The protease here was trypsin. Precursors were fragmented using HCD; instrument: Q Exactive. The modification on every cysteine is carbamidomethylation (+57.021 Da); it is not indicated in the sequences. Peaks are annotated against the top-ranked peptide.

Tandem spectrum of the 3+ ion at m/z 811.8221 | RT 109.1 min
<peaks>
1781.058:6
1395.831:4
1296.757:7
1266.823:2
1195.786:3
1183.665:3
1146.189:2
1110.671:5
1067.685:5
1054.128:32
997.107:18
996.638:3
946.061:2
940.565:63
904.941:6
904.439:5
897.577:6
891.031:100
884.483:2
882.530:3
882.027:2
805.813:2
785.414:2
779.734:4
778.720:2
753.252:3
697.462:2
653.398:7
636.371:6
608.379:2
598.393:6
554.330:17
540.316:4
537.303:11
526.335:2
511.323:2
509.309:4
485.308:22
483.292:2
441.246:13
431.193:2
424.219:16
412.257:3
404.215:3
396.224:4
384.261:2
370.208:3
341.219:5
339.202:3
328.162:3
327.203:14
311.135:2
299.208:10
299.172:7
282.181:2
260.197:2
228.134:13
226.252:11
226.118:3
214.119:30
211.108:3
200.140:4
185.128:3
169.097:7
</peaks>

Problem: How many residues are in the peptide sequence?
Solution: The peptide is 25 residues long.

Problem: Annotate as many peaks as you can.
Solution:
| m/z | ion |
|---|---|
| 260.20 | y2 +LK |
| 485.31 | y4 +PQ |
| 598.39 | y5 +L |
| 697.46 | y6 +V |
| 897.58 | y8 +SL |
| 996.64 | y9 +V |
| 1067.69 | y10 +A |
| 1195.79 | y11 +K |
| 1266.82 | y12 +A |
| 1781.06 | y18 |
| 891.03 | y18++ |
| 940.57 | y19++ +V |
| 997.11 | y20++ +I |
| 1054.13 | y21++ +N |
| 1110.67 | y22++ +L |
| 1146.19 | y23++ +A |
| 214.12 | b3 +AAA |
| 327.20 | b4 +L |
| 441.25 | b5 +N |
| 554.33 | b6 +I |
| 653.40 | b7 +V |
| 882.03 | y18-H2O++ |
| 424.22 | b5-NH3 |
| 537.30 | b6-NH3 |
| 636.37 | b7-NH3 |
| 299.21 | a4 |
| 526.34 | a6 |
| 805.81 | precursor-H2O+++ |
| 185.13 | internal-AL |
| 200.14 | internal-AK |
| 226.12 | internal-PQ |
| 228.13 | internal-LN |
| 299.17 | internal-ALN |
| 339.20 | internal-LPQ |
| 341.22 | internal-LNI |
| 370.21 | internal-AALN |
| 412.26 | internal-ALNI |
| 882.53 | y18-H2O++ isotope |

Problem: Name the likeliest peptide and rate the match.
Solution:
#1 AAALNIVPTSTGAAKAVSLVLPQLK: 99%